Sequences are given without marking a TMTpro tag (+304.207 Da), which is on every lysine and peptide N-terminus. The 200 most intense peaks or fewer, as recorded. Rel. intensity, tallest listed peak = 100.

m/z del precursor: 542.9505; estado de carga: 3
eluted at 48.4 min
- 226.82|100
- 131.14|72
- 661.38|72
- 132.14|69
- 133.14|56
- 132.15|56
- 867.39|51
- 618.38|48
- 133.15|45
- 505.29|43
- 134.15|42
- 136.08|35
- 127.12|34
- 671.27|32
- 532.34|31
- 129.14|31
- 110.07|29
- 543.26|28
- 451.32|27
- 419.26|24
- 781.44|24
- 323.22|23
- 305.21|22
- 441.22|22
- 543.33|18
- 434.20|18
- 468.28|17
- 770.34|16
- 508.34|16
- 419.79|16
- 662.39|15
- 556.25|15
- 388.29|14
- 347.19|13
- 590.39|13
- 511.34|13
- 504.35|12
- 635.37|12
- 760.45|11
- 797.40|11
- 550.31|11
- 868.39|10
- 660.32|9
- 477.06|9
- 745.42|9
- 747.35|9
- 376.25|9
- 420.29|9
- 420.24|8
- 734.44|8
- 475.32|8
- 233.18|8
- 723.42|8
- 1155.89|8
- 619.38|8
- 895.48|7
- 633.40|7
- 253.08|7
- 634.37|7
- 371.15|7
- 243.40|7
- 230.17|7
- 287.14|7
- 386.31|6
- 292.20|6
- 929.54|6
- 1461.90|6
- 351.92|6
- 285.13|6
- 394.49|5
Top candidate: NLEVPVDDHER
ID confidence: 99%
Also possible: -
PTMs: only the fixed ones
Calculated monoisotopic mass: 1625.8334 Da
Explained intensity: 54%
Bond coverage: 8 of 10
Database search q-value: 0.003
Neutral mass: 1625.830 Da
Termini: one end was not made by the enzyme
Fragment matches:
110.07  immonium H
127.12  tag reporter
129.14  tag reporter
131.14  tag reporter
132.14  tag reporter
132.15  tag reporter
133.14  tag reporter
133.15  tag reporter
134.15  tag reporter
287.14  y2-NH3
305.21  cleaved tag
419.26  b1
434.20  y7^2
441.22  y3
504.35  a2
532.34  b2
556.25  y4
633.40  a3
661.38  b3
662.39  b3+i
671.27  y5
760.45  b4
770.34  y6
867.39  y7
868.39  y7+i

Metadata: Proteolysis: trypsin. Instrument for these spectra: Orbitrap Fusion Lumos.